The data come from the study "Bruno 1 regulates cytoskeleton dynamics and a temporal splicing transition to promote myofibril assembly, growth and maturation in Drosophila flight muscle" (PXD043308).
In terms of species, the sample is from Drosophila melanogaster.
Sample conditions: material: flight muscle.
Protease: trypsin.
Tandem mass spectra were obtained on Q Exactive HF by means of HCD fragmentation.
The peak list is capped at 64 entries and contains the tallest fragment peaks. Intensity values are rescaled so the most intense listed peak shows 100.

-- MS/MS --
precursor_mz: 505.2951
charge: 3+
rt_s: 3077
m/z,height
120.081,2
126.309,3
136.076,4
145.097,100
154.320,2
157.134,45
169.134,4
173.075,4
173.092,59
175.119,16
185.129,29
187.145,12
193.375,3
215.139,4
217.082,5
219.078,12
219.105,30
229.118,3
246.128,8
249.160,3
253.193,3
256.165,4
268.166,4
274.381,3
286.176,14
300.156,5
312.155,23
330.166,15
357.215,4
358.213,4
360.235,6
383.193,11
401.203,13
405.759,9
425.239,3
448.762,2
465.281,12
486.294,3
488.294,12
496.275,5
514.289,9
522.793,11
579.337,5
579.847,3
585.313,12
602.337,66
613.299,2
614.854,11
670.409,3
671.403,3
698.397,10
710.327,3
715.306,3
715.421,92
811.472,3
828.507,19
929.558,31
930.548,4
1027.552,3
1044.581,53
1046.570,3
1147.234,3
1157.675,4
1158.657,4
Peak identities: a2 145.097; internal AL-28 157.134; b2 173.092; y1 175.119; internal AL 185.129; internal TI-28 187.145; internal TI 215.139; internal DT 217.082; internal ID 229.118; internal ALA 256.165; b3-18 268.166; b3 286.176; internal AID 300.156; internal IDT-18 312.155; internal IDT 330.166; b4 357.215; y5^2 358.213; y2 360.235; internal AIDT 401.203; y7^2 465.281; y3 488.294; y8^2 522.793; y9^2 579.337; y4 602.337; y10^2 614.854; y11^2 671.403; y5-17 698.397; y5 715.421; y6-17 811.472; y6 828.507; y7 929.558; y8-17 1027.552; y8 1044.581; y9 1157.675
Likeliest peptide: TALAIDTIINQK[+57.0215]R - 0.90
Mods: carbamidomethylation on K12 | Molecular formula: C65H116N20O21 | Mass error: +0.7 ppm | Intensity explained: 81% | Bond coverage: 11 of 12